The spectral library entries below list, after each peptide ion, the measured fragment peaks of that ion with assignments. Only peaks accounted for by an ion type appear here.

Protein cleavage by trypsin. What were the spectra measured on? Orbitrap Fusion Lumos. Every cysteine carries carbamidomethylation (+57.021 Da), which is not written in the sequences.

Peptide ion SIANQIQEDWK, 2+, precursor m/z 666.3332
173.128 ; intensité 100 a2 | 147.113 ; intensité 41 y1 | 333.192 ; intensité 34 y2 | 201.123 ; intensité 33 b2 | 818.401 ; intensité 33 y6
1131.536 ; intensité 31 y9 | 705.320 ; intensité 29 y5 | 129.102 ; intensité 26 y1-H2O | 1060.502 ; intensité 24 y8 | 688.294 ; intensité 17 y5-NH3
577.259 ; intensité 16 y4 | 448.217 ; intensité 13 y3 | 314.145 ; intensité 12 int ANQ | 946.455 ; intensité 11 y7 | 130.086 ; intensité 11 y1-NH3
929.436 ; intensité 10 y7-NH3 | 272.159 ; intensité 7 b3 | 687.308 ; intensité 6 y5-H2O | 1114.521 ; intensité 6 y9-NH3 | 427.229 ; intensité 5 int IANQ
373.133 ; intensité 5 int QED | 1043.475 ; intensité 4 y8-NH3 | 101.071 ; intensité 4 Imm-Q | 486.220 ; intensité 4 int IQED | 159.091 ; intensité 4 Imm-W
559.243 ; intensité 4 y4-H2O | 497.237 ; intensité 4 b5-NH3
Estimated confidence: 99%

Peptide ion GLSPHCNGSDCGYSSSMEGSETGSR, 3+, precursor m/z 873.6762
693.314 ; intensité 100 y7 | 822.355 ; intensité 94 y8 | 1214.492 ; intensité 67 y12 | 1040.436 ; intensité 64 y10 | 136.076 ; intensité 55 Imm-Y
1127.460 ; intensité 53 y11 | 953.393 ; intensité 35 y9 | 1242.456 ; intensité 31 b12 | 420.221 ; intensité 27 y4 | 175.119 ; intensité 22 y1
143.118 ; intensité 16 a2 | 1025.404 ; intensité 14 b10 | 549.266 ; intensité 11 y5 | 804.350 ; intensité 11 y8-H2O | 218.058 ; intensité 10 int CG
171.113 ; intensité 10 b2 | 319.169 ; intensité 9 y3 | 235.119 ; intensité 9 int PH | 1377.554 ; intensité 8 y13 | 403.193 ; intensité 8 y4-NH3
133.043 ; intensité 8 Imm-C(cam) | 676.297 ; intensité 8 y7-NH3 | 258.143 ; intensité 8 b3 | 1185.447 ; intensité 7 b11 | 805.333 ; intensité 7 b8-H2O
636.291 ; intensité 7 y6 | 219.080 ; intensité 7 int SM | 1196.462 ; intensité 7 y12-H2O | 766.320 ; intensité 6 b7 | 652.288 ; intensité 6 b6
322.151 ; intensité 6 int SPH | 477.197 ; intensité 6 y9++ | 158.093 ; intensité 5 y1-NH3
Estimated confidence: 99%

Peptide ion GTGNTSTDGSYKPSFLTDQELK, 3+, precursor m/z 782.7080
1177.608 ; intensité 100 y10 | 129.102 ; intensité 47 y1-H2O | 1915.926 ; intensité 26 y17 | 1612.822 ; intensité 19 y14 | 1828.893 ; intensité 14 y16
131.081 ; intensité 14 a2 | 1305.696 ; intensité 14 y11 | 846.454 ; intensité 13 y7 | 159.076 ; intensité 13 b2 | 517.297 ; intensité 13 y4
292.165 ; intensité 13 int YK | 147.113 ; intensité 13 y1 | 975.516 ; intensité 12 y8-H2O | 260.197 ; intensité 12 y2 | 1080.552 ; intensité 11 y9
1727.848 ; intensité 11 y15 | 993.524 ; intensité 11 y8 | 198.087 ; intensité 10 b3-H2O | 141.066 ; intensité 9 b2-H2O | 136.075 ; intensité 8 Imm-Y
632.327 ; intensité 7 y5 | 130.086 ; intensité 6 y1-NH3 | 273.119 ; intensité 6 int TGN | 172.072 ; intensité 5 int GN | 500.274 ; intensité 5 y4-NH3
661.322 ; intensité 5 int PSFLTD | 1159.598 ; intensité 5 y10-H2O | 2171.024 ; intensité 5 y20-NH3 | 216.097 ; intensité 5 b3 | 1094.527 ; intensité 5 y20++
332.161 ; intensité 4 int PSF | 330.138 ; intensité 4 b4 | 413.176 ; intensité 4 b5-H2O | 2131.029 ; intensité 3 y19 | 255.108 ; intensité 3 int TGN-H2O
431.186 ; intensité 3 b5
Estimated confidence: 99%

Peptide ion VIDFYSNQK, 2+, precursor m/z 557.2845
901.402 ; intensité 100 y7 | 185.165 ; intensité 82 a2 | 786.379 ; intensité 31 y6 | 639.309 ; intensité 21 y5 | 213.159 ; intensité 18 b2
136.076 ; intensité 17 Imm-Y | 476.246 ; intensité 15 y4 | 389.212 ; intensité 13 y3 | 1014.483 ; intensité 11 y8 | 129.102 ; intensité 10 y1-H2O
328.187 ; intensité 10 b3 | 884.378 ; intensité 9 y7-NH3 | 120.081 ; intensité 8 Imm-F | 275.172 ; intensité 7 y2 | 235.108 ; intensité 6 int DF-CO
130.086 ; intensité 5 y1-NH3 | 459.218 ; intensité 5 y4-NH3 | 258.144 ; intensité 5 y2-NH3 | 147.112 ; intensité 4 y1 | 263.102 ; intensité 4 int DF
229.117 ; intensité 4 int ID | 426.166 ; intensité 4 int DFY | 201.122 ; intensité 4 int ID-CO | 243.109 ; intensité 4 int NQ | 883.399 ; intensité 3 y7-H2O
372.188 ; intensité 3 y3-NH3 | 101.071 ; intensité 3 Imm-Q | 376.186 ; intensité 3 int IDF
Estimated confidence: 99%

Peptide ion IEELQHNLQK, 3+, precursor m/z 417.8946
215.139 ; intensité 100 a2 | 639.357 ; intensité 97 y5 | 129.102 ; intensité 75 y1-H2O | 259.092 ; intensité 58 int EE | 880.499 ; intensité 55 y7
147.113 ; intensité 54 y1 | 110.071 ; intensité 53 Imm-H | 502.298 ; intensité 49 y4 | 130.086 ; intensité 46 y1-NH3 | 231.097 ; intensité 43 int EE-CO
258.144 ; intensité 38 y2-NH3 | 493.250 ; intensité 36 int LQHN | 1120.571 ; intensité 36 y9-H2O | 101.071 ; intensité 34 Imm-Q | 252.109 ; intensité 33 int HN
243.134 ; intensité 32 b2 | 846.410 ; intensité 31 b7-H2O | 991.532 ; intensité 29 y8-H2O | 102.055 ; intensité 27 Imm-E | 767.417 ; intensité 26 y6
241.082 ; intensité 26 int EE-H2O | 864.423 ; intensité 24 b7 | 257.160 ; intensité 22 y2-H2O | 388.254 ; intensité 22 y3 | 365.191 ; intensité 20 int HNL
242.150 ; intensité 18 int LQ | 275.170 ; intensité 17 y2 | 1009.542 ; intensité 15 y8 | 1138.591 ; intensité 14 y9 | 372.174 ; intensité 12 b3
225.123 ; intensité 10 b2-H2O
Estimated confidence: 99%